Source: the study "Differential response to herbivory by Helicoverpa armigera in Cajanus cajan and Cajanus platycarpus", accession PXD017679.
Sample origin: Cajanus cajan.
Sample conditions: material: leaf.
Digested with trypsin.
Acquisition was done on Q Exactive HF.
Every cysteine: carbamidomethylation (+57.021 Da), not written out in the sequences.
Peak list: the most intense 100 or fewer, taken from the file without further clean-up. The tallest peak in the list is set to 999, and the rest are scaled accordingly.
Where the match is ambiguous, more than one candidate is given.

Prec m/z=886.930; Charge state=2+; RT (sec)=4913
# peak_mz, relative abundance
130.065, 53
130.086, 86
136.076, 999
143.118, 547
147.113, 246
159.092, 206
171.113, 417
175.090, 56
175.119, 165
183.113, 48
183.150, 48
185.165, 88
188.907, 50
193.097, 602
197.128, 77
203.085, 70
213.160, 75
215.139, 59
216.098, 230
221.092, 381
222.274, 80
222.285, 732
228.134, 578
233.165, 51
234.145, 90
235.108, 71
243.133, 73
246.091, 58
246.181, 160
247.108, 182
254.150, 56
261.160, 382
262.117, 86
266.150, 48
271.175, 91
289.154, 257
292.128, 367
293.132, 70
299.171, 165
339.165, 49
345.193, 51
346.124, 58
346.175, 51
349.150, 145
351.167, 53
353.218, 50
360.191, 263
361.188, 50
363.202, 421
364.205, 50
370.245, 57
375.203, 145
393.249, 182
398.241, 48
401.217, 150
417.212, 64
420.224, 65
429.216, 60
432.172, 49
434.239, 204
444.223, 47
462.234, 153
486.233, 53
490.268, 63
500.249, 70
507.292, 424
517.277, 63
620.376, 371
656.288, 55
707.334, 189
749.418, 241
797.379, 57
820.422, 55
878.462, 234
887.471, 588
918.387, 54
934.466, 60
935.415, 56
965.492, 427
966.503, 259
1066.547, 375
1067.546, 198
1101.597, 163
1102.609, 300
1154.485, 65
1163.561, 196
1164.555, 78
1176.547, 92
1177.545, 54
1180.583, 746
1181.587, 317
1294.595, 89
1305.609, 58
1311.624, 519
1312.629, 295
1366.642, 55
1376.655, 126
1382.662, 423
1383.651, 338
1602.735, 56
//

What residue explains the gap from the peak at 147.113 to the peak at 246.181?
A residue mass of 99.068, that of valine (V), matches the observed gap of 99.068.

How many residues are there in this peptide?
The peptide has 16 residues.

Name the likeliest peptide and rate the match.
GLGYAMNTSEELNFVK
Conf.: almost certain, 99%

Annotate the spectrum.
147.11 is y1; 246.18 is y2; 393.25 is y3; 507.29 is y4; 620.38 is y5; 749.42 is y6; 878.46 is y7; 965.49 is y8; 1066.55 is y9; 1180.58 is y10; 1311.62 is y11; 1382.66 is y12; 1602.74 is y14; 171.11 is b2; 228.13 is b3; 462.23 is b5; 130.09 is y1-17; 490.27 is y4-17; 1163.56 is y10-17; 1294.60 is y11-17; 444.22 is b5-18; 143.12 is a2; 434.24 is a5; 175.09 is AM-28 internal; 193.10 is GY-28 internal; 203.09 is AM internal; 215.14 is EL-28 internal; 216.10 is NT internal; 221.09 is GY internal; 235.11 is YA internal; 243.13 is EL internal; 246.09 is MN internal; 262.12 is NF internal; 292.13 is GYA internal; 346.12 is SEE internal; 361.19 is NFV internal; 375.20 is LNF internal; 432.17 is NTSE internal; 136.08 is imm(Y); 293.13 is GYA internal isotope; 966.50 is y8 isotope; 1067.55 is y9 isotope; 1164.56 is y10-17 isotope; 1181.59 is y10 isotope; 1312.63 is y11 isotope

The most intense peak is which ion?
m/z 136.076 represents imm(Y), namely the immonium ion of tyrosine.